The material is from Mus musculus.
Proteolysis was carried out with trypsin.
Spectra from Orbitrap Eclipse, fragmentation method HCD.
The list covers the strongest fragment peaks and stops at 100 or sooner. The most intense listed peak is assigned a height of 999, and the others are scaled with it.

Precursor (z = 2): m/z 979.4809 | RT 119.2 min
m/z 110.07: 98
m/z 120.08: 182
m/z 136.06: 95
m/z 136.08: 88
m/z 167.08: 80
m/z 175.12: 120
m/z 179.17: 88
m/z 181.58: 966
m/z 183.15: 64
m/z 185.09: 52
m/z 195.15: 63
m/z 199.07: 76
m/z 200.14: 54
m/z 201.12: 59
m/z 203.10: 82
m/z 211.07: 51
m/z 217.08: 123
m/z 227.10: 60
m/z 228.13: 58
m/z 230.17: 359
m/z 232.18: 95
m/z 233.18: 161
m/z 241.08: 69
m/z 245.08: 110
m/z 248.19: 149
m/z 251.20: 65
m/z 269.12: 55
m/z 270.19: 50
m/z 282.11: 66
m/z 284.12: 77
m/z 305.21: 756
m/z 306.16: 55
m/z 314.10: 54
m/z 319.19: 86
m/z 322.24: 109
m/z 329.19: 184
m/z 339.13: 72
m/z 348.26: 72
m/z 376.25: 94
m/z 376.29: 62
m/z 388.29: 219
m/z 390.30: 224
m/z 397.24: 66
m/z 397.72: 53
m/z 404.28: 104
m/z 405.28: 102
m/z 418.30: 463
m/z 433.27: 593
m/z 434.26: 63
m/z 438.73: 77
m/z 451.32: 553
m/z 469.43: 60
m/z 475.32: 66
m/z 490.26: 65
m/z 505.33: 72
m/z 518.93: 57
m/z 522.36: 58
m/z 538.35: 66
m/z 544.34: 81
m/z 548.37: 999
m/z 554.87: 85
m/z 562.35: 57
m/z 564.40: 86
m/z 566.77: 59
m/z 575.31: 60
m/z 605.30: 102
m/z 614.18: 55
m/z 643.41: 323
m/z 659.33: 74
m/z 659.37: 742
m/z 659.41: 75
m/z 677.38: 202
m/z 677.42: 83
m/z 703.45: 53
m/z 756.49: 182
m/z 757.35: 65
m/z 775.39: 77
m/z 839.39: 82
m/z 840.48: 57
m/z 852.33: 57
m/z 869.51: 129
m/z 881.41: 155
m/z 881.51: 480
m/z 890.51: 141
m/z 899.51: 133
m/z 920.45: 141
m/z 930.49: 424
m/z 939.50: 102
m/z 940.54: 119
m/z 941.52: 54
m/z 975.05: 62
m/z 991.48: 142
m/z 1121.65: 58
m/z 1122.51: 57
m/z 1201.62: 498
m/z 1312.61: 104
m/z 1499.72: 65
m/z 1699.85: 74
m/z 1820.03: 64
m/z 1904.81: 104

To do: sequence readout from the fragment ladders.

At charge 2+, a precursor m/z of 979.4809 gives a neutral mass of 1956.947 Da.

Take water plus a proton (19.018) as the start and read the y series from the C-terminus:
y1 451.32: +432.30 = K(+304.21)
y2 548.37: +97.05 = P
y3 677.42: +129.05 = E
y4 920.45: +243.03 = Y(+79.97)
y5 991.48: +71.03 = A
y7 1201.62: +210.14 = a gap, perhaps L/I + P
Final y -> MH+: 756.33 = a gap of unknown composition

b series, N-terminal residue first, counted from a proton (1.007):
b1 418.30: +417.29 = L/I with the terminal +304.21
b2 475.32: +57.02 = G
b(n) 757.35: +282.03 = a gap of unknown composition

Putting the steps together: [+304.2071]-LG[282.03 Da][210.14 Da]AY[+79.9663]EPK[+304.2071]. This is not a full sequence. L is written for L/I.

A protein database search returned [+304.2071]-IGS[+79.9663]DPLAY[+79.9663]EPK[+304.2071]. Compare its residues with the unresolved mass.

S[+79.9663]D accounts for the 282.03 gap (calc. 282.025).
PL accounts for the 210.14 gap (calc. 210.137).
Its calculated mass is 1956.950 Da, and the precursor gives 1956.947.

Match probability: 99%
What each peak is: 548.37 y2; 305.21 intact tag; 659.37 b4-H3PO4; 451.32 y1; 1201.62 y7; 418.30 b1; 930.49 precursor-H3PO4++; 390.30 a1; 991.48 y5; 920.45 y4; 869.51 b6-H3PO4; 940.54 b7-H3PO4; 1312.61 b9-H3PO4; 136.08 immonium Y; 677.42 y3; 544.34 b3-H3PO4; 659.41 y3-H2O; 475.32 b2; 757.35 b4